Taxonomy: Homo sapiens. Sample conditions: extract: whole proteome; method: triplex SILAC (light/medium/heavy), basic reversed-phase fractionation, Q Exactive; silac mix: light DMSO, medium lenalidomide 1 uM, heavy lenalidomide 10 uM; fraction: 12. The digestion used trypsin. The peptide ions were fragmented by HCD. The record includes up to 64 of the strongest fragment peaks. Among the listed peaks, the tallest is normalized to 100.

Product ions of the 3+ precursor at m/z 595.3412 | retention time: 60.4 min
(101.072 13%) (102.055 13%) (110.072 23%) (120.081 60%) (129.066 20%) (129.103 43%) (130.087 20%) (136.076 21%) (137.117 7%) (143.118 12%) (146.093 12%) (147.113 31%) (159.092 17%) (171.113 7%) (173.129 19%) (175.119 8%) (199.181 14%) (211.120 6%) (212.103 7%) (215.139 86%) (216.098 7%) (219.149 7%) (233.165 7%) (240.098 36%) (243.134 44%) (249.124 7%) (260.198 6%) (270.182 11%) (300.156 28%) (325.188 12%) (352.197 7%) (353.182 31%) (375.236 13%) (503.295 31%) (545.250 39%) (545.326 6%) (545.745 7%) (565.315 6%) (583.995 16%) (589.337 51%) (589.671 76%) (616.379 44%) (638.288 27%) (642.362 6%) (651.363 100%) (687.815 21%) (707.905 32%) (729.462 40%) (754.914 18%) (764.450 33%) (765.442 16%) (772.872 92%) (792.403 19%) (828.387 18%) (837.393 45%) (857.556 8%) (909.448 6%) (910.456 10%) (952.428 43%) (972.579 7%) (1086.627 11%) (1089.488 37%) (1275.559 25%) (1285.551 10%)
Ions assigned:
m/z 175.119: y1+
m/z 375.236: y3+
m/z 503.295: y4+
m/z 616.379: y5+
m/z 729.462: y6+
m/z 857.556: y7+
m/z 972.579: y8+
m/z 1086.627: y9+
m/z 651.363: y11++
m/z 707.905: y12++
m/z 764.450: y13++
m/z 642.362: y11-H2O++
m/z 240.098: b2-NH3+
m/z 352.197: b3-H2O+
m/z 353.182: b3-NH3+
m/z 909.448: b8-H2O+
m/z 101.072: a1+
m/z 589.337: p-H2O+++
m/z 589.671: p-H2O+++ M+1
Peptide candidates:
1. QQLLSQNDKLLQSLR [confident, 99%]
Molecular formula: C76H134N24O25 | Bonds covered: 11 of 14 | Protein match: CDK5 regulatory subunit-associated protein 2 (CDK5RAP2, Q96SN8) | Observed mass: 1783.002 Da | Order not shown by the fragments: S5-Q6, S13-L14
Likely co-fragmented peptide: IEGIVWHC(+57.02)SDGC(+57.02)LIK, 3+, precursor 596.29. Ions: y1+ 147.113, b2+ 243.134, y2+ 260.198, b3+ 300.156, y8+ 952.428, y9+ 1089.488, y10+ 1275.559